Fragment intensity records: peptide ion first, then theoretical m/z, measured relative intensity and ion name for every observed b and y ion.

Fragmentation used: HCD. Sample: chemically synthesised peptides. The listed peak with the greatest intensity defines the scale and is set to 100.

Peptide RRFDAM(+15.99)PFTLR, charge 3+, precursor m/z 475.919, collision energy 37
157.108(5.94) b2++; 175.119(33.20) y1; 230.643(1.64) b3++; 288.156(100.00) b4++; 288.203(5.25) y2; 313.210(2.30) b2;
317.190(11.05) y5++; 323.675(11.66) b5++; 389.251(14.38) y3; 397.192(8.36) b6++; 445.719(0.84) b7++; 519.253(2.22) b8++;
536.319(19.80) y4; 569.777(2.59) b9++; 575.305(3.00) b4; 633.372(52.73) y5; 646.342(2.27) b5; 780.407(0.50) y6;
851.444(1.36) y7

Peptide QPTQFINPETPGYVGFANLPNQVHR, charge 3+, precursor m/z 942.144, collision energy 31
175.119(20.76) y1; 226.119(4.24) b2; 312.178(20.31) y2; 327.166(15.26) b3; 375.704(12.59) y6++; 411.246(6.77) y3;
432.246(3.66) y7++; 455.225(3.67) b4; 489.267(2.10) y8++; 524.786(3.10) y9++; 539.305(4.07) y4; 598.320(2.05) y10++;
602.293(5.47) b5; 626.831(3.47) y11++; 653.348(6.33) y5; 676.365(5.33) y12++; 715.377(9.23) b6; 750.401(100.00) y6;
829.420(20.84) b7; 834.934(23.84) y15++; 863.485(12.70) y7; 885.458(8.55) y16++; 977.528(25.00) y8; 998.505(10.08) y18++;
1048.565(22.28) y9; 1055.516(11.05) b9; 1055.527(11.05) y19++; 1112.069(2.29) y20++; 1156.563(13.45) b10; 1195.633(10.77) y10;
1252.655(44.34) y11; 1351.723(13.62) y12; 1514.786(2.09) y13; 1571.808(3.13) y14; 1668.860(11.54) y15

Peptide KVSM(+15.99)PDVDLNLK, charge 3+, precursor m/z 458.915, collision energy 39
147.113(100.00) y1; 228.171(12.96) b2; 244.166(8.60) y4++; 260.197(62.83) y2; 315.203(31.10) b3; 374.240(27.77) y3;
462.238(42.60) b4; 487.324(39.06) y4; 602.351(39.28) y5; 674.318(19.63) b6; 701.419(19.01) y6; 816.446(6.96) y7

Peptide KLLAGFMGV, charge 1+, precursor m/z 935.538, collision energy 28
242.186(6.98) b2; 306.148(31.88) y3; 355.270(35.28) b3; 426.307(100.00) b4; 483.329(43.82) b5; 510.238(9.95) y5;
581.275(23.78) y6; 630.397(87.55) b6; 694.359(25.63) y7; 761.438(53.52) b7; 818.459(15.36) b8

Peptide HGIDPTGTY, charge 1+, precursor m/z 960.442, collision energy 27
182.081(0.65) y1; 195.088(10.19) b2; 283.129(0.68) y2; 308.172(12.50) b3; 340.150(0.64) y3; 423.199(100.00) b4;
441.198(1.30) y4; 520.251(9.07) b5; 538.251(36.62) y5; 621.299(8.63) b6; 653.278(13.43) y6; 678.321(7.98) b7;
766.362(2.24) y7; 779.368(15.58) b8; 823.383(4.16) y8

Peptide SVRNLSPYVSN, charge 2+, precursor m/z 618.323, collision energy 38
133.061(84.23) y1; 187.108(15.71) b2; 220.093(100.00) y2; 285.672(0.85) b5++; 319.161(6.68) y3; 329.188(5.49) b6++;
343.209(10.16) b3; 377.714(37.87) b7++; 457.252(10.96) b4; 459.246(4.53) b8++; 482.225(1.11) y4; 508.780(1.12) b9++;
570.336(11.56) b5; 579.277(4.56) y5; 657.368(56.30) b6; 666.309(0.54) y6; 754.421(2.28) b7; 917.484(76.42) b8;
1016.552(19.15) b9; 1049.537(1.12) y9; 1103.584(4.37) b10

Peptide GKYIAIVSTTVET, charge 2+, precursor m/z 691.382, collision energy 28
120.066(40.94) y1; 186.124(28.64) b2; 249.108(57.42) y2; 348.177(19.02) y3; 349.187(19.65) b3; 373.234(2.65) b7++;
416.750(2.03) b8++; 449.224(7.68) y4; 462.271(40.94) b4; 517.798(5.53) b10++; 533.308(53.03) b5; 550.272(5.89) y5;
567.332(4.09) b11++; 631.853(5.64) b12++; 637.304(17.31) y6; 646.392(100.00) b6; 736.372(22.62) y7; 745.461(94.87) b7;
832.493(16.58) b8; 849.456(4.57) y8; 920.494(3.25) y9; 933.540(12.71) b9; 1034.588(26.88) b10; 1133.656(32.47) b11;
1262.699(13.93) b12

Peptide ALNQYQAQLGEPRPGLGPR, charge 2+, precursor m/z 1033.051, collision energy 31
175.119(7.04) y1; 185.128(6.07) b2; 272.172(6.62) y2; 299.171(8.05) b3; 329.193(9.92) y3; 427.230(14.94) b4;
442.277(3.26) y4; 518.288(2.35) y10++; 574.830(1.93) y11++; 590.293(11.28) b5; 596.352(40.48) y6; 638.860(5.03) y12++;
674.378(7.21) y13++; 718.352(9.28) b6; 738.408(5.80) y14++; 789.389(8.93) b7; 819.939(8.81) y15++; 849.505(100.00) y8;
883.968(7.12) y16++; 917.448(9.35) b8; 940.990(13.59) y17++; 978.548(2.26) y9; 997.532(3.60) y18++; 1030.532(10.68) b9;
1035.569(6.20) y10; 1087.553(3.49) b10; 1148.653(2.48) y11; 1216.596(11.24) b11; 1347.749(3.54) y13; 1469.750(11.76) b13;
1475.808(2.55) y14; 1736.908(2.25) b16

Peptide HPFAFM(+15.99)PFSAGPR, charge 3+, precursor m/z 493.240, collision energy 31
175.119(6.13) y1; 235.119(17.53) b2; 300.650(2.83) b5++; 329.193(10.19) y3; 366.195(7.95) y7++; 374.168(25.46) b6++;
400.230(17.54) y4; 453.224(25.76) b4; 487.262(90.58) y5; 600.293(81.25) b5; 634.331(23.54) y6; 731.383(100.00) y7;
747.328(34.38) b6

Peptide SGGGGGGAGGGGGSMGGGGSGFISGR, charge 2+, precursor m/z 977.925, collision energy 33
145.061(6.35) b2; 175.119(24.63) y1; 232.140(25.51) y2; 259.104(3.97) b4; 316.125(7.34) b5; 319.172(76.27) y3;
373.147(6.56) b6; 430.168(5.69) b7; 432.257(34.74) y4; 501.205(12.81) b8; 579.325(8.55) y5; 615.248(4.90) b10;
636.346(19.73) y6; 723.378(14.15) y7; 780.400(18.21) y8; 837.421(21.77) y9; 894.443(34.03) y10; 951.464(100.00) y11;
1082.505(34.74) y12; 1169.537(23.06) y13; 1226.558(23.11) y14; 1283.580(34.06) y15; 1340.601(25.73) y16; 1397.623(29.81) y17;
1454.644(69.34) y18; 1525.681(10.18) y19; 1582.703(11.11) y20

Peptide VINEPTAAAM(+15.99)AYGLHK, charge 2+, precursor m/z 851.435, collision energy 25
147.113(2.81) y1; 213.160(10.83) b2; 284.172(5.76) y2; 327.203(27.73) b3; 397.256(1.23) y3; 454.277(8.57) y4;
456.245(36.13) b4; 553.298(1.65) b5; 617.341(3.89) y5; 623.816(50.49) y12++; 654.346(2.05) b6; 688.337(10.05) y13++;
725.383(4.20) b7; 745.359(52.59) y14++; 778.382(4.22) b15++; 796.420(3.56) b8; 801.901(11.72) y15++; 835.413(4.46) y7;
906.450(14.73) y8; 977.487(17.66) y9; 1014.492(1.28) b10; 1048.524(8.62) y10; 1085.530(2.37) b11; 1149.572(6.85) y11;
1246.625(100.00) y12; 1248.593(2.87) b12; 1305.614(1.51) b13; 1375.667(6.70) y13; 1418.698(2.20) b14; 1489.710(10.53) y14;
1555.757(1.64) b15

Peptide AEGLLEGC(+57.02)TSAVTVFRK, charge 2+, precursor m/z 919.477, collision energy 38
147.113(3.20) y1; 201.087(38.99) b2; 258.108(100.00) b3; 303.214(5.84) y2; 371.193(22.49) b4; 450.282(11.28) y3;
484.277(3.31) b5; 549.351(9.37) y4; 613.319(2.70) b6; 613.322(2.70) y11++; 650.398(23.17) y5; 677.843(1.09) y12++;
734.385(2.77) y13++; 749.467(12.20) y6; 819.438(1.22) y15++; 820.504(14.34) y7; 907.536(23.12) y8; 1008.584(24.68) y9;
1168.614(15.71) y10; 1225.636(67.24) y11; 1354.678(50.49) y12; 1467.762(19.86) y13

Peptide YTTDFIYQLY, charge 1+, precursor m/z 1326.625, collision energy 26
182.081(4.90) y1; 265.118(4.96) b2; 295.165(6.01) y2; 423.224(11.16) y3; 481.193(18.09) b4; 586.287(20.53) y4;
628.261(57.37) b5; 699.371(5.12) y5; 741.345(100.00) b6; 846.440(4.29) y6; 904.409(44.97) b7; 1032.467(78.03) b8;
1145.551(81.15) b9